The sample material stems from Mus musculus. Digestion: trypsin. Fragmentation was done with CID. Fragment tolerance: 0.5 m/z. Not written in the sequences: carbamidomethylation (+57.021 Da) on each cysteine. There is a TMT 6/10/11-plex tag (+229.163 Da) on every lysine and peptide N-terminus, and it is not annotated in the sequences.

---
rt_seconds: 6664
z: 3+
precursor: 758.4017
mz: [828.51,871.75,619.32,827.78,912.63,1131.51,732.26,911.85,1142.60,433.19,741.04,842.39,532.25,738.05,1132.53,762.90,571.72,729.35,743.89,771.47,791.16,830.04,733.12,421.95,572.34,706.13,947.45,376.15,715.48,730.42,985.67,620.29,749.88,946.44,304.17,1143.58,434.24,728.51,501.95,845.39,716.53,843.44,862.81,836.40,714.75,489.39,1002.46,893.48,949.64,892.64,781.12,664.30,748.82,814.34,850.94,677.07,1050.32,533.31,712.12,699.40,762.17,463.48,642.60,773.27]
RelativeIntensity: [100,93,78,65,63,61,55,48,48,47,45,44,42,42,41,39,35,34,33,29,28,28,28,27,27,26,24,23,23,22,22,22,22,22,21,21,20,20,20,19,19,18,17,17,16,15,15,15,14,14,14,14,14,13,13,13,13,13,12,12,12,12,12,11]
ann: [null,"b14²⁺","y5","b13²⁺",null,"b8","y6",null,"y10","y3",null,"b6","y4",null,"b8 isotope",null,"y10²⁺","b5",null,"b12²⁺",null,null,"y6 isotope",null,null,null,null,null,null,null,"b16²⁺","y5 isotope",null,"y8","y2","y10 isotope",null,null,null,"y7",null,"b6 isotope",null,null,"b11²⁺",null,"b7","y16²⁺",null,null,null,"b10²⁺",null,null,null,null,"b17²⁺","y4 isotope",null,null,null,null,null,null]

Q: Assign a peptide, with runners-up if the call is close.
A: EEAGLLCEPVTLLSVEER
Estimated probability: 0.99

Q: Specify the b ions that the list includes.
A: b5, b6, b7, b8, b10, b11, b12, b13, b14, b16 and b17.

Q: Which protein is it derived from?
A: 8-oxo-dGDP phosphatase NUDT18 (Nudt18, Q3U2V3), residues 94 to 111.

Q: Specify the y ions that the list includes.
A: y2, y3, y4, y5, y6, y7, y8, y10 and y16.